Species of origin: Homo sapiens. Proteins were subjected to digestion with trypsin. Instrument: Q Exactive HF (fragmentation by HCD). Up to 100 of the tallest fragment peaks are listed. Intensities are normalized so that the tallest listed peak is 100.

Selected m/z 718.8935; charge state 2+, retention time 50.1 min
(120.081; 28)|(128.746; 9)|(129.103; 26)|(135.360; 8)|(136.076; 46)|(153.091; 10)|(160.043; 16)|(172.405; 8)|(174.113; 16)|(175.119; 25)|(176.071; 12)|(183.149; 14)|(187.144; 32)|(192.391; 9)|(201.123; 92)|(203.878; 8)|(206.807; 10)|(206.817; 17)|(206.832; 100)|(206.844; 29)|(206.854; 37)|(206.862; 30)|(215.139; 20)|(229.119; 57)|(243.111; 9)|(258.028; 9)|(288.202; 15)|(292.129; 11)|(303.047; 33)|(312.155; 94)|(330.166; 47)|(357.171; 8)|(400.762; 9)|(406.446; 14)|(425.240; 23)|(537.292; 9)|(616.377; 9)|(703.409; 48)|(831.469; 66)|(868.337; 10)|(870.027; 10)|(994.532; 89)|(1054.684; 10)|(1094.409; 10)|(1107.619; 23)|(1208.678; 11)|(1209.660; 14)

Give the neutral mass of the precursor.
Neutral mass = 2 × (m/z − 1.00728) = 1435.772 Da.

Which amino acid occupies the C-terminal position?
The residue is arginine (R).

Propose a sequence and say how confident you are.
DLTLYQSNTILR (confidence 0.99)

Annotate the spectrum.
- b3-H2O, 312.16
- a2, 201.12
- y8, 994.53
- y7, 831.47
- b2, 229.12
- y6, 703.41
- b3, 330.17
- imm. Y, 136.08
- int(LT-CO), 187.14
- y1, 175.12
- y9, 1107.62
- b4-H2O, 425.24
- int(LT), 215.14
- y2, 288.20
- int(YQ), 292.13
- y10, 1208.68
- y5, 616.38